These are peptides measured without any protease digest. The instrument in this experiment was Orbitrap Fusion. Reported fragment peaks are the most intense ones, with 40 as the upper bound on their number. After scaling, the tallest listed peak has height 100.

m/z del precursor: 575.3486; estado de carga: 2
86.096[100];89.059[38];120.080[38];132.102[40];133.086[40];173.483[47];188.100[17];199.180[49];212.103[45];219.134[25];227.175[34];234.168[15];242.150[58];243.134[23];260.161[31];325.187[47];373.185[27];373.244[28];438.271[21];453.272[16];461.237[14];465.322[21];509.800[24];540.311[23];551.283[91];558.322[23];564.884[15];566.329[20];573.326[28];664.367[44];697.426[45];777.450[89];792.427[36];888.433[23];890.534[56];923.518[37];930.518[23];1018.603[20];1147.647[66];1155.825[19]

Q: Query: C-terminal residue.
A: Leucine or isoleucine [L/I].

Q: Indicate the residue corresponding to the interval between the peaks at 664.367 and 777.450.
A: Difference 113.083, in line with leucine or isoleucine (L/I) (residue mass 113.084).

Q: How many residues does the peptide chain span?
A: 10 residues in total.

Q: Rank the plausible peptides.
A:
- LLPEPNILQL | 0.99

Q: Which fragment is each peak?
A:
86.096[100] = L/I immonium;89.059[38] = ?;120.080[38] = ?;132.102[40] = y1;133.086[40] = ?;173.483[47] = ?;188.100[17] = ?;199.180[49] = a2;212.103[45] = internal PN;219.134[25] = ?;227.175[34] = b2;234.168[15] = ?;242.150[58] = y2-H2O;243.134[23] = y2-NH3;260.161[31] = y2;325.187[47] = internal PNI;373.185[27] = ?;373.244[28] = y3;438.271[21] = internal PNIL;453.272[16] = b4;461.237[14] = ?;465.322[21] = ?;509.800[24] = ?;540.311[23] = ?;551.283[91] = internal PEPNI;558.322[23] = ?;564.884[15] = ?;566.329[20] = internal PNILQ;573.326[28] = ?;664.367[44] = b6;697.426[45] = y6;777.450[89] = b7;792.427[36] = ?;888.433[23] = ?;890.534[56] = b8;923.518[37] = y8;930.518[23] = ?;1018.603[20] = b9;1147.647[66] = ?;1155.825[19] = ?

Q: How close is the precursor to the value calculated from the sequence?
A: The error is +1.9 ppm, given a calculated m/z of 575.3475.

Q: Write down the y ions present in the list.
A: y1, y2, y3, y6 and y8.

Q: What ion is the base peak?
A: The ion observed at m/z 86.096 is L/I immonium. It represents the immonium ion of leucine or isoleucine.